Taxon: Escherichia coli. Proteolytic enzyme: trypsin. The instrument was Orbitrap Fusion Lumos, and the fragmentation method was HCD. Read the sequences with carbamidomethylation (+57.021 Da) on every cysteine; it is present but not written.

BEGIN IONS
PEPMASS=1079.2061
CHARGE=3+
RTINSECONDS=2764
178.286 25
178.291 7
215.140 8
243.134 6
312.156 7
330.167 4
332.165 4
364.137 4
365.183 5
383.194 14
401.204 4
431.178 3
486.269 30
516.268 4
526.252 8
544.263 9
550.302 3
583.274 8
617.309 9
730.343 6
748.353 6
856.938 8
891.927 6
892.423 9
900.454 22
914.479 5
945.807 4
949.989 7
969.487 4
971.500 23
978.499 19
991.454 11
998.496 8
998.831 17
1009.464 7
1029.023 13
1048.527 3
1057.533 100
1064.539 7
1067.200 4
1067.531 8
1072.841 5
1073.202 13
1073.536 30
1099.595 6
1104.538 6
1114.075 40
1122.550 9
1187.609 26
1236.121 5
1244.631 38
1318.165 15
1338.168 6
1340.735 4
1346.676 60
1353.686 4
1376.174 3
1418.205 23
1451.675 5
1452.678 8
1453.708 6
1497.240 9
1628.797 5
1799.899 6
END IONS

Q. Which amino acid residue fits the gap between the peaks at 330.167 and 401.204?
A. Difference 71.037, in line with alanine (A) (residue mass 71.037).

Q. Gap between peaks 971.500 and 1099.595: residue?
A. Gap of 128.095 observed, consistent with residue mass 128.095 for lysine (K).

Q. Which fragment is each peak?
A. y5 = 486.269, y6 = 617.309, y9 = 914.479, y10 = 971.500, y11 = 1099.595, y11 2+ = 550.302, y14 = 1340.735, y18 2+ = 856.938, y19 = 1799.899, y19 2+ = 900.454, y20 2+ = 949.989, y21 2+ = 978.499, y22 2+ = 1029.023, y23 2+ = 1057.533, y24 2+ = 1114.075, y25 2+ = 1187.609, y26 2+ = 1244.631, y27 2+ = 1318.165, y28 2+ = 1346.676, y29 2+ = 1418.205, y31 2+ = 1497.240, y31 3+ = 998.496, b2 = 243.134, b3 = 330.167, b4 = 401.204, b5 = 544.263, b7 = 748.353, b9 = 1009.464, b10 = 1122.550, y21-H2O 2+ = 969.487, y23-H2O 2+ = 1048.527, y26-NH3 2+ = 1236.121, y28-NH3 2+ = 1338.168, b3-H2O = 312.156, b4-H2O = 383.194, b5-H2O = 526.252, b6-H2O = 583.274, b7-H2O = 730.343, b9-H2O = 991.454, b10-H2O = 1104.538, a2 = 215.140, a5 = 516.268, parent-H2O 3+ = 1073.202, parent-NH3 3+ = 1073.536, internal SIM = 332.165, y31 3+ isotope = 998.831

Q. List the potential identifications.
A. ELSAE[+14.0157]GFNFIGTGVSGGEEGALKGPSIMPGGQK [90%]